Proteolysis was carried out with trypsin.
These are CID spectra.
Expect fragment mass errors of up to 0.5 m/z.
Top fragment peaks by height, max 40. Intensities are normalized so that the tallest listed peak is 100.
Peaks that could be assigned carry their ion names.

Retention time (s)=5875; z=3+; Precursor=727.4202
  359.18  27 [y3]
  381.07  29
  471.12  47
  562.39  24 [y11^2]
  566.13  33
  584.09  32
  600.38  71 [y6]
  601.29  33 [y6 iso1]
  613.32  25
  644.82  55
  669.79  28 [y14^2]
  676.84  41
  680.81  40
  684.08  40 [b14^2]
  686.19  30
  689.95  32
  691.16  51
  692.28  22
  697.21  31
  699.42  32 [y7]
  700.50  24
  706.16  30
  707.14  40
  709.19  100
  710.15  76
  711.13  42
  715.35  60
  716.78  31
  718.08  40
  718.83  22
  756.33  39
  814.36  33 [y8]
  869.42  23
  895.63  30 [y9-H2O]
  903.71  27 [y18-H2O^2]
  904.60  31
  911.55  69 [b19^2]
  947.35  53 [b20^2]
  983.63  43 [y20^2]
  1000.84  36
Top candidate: TLAALQLMSAGPLVDVGIAALR - toss-up; alternatively TLAALQLMSAGPLVDVGLAALR - toss-up